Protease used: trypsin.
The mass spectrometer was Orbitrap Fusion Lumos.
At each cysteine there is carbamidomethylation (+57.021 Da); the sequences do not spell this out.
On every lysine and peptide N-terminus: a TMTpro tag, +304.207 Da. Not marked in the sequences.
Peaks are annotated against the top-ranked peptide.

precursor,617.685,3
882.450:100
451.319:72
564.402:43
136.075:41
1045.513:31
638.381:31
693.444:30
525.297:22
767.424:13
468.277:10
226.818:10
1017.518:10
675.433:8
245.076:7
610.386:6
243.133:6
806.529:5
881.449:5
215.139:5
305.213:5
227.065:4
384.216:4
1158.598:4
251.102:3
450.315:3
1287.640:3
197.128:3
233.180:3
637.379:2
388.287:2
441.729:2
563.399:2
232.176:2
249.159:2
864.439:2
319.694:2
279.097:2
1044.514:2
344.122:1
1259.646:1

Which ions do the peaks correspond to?
immonium Y (136.075) | internal-IE-CO (215.139) | internal-ED-H2O (227.065) | internal-IE (243.133) | internal-ED (245.076) | internal-DY-CO (251.102) | internal-DY (279.097) | cleaved tag (305.213) | y1 (451.319) | b1 (468.277) | b2 (525.297) | y2 (564.402) | a3 (610.386) | b3 (638.381) | y3-H2O (675.433) | y3 (693.444) | b4 (767.424) | y4 (806.529) | b5-H2O (864.439) | b5 (882.450) | a6 (1017.518) | b6 (1045.513) | b7 (1158.598) | a8 (1259.646) | b8 (1287.640)

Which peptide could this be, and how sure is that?
YGIEDYLEIK, 99%

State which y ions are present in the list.
y1, y2, y3 and y4.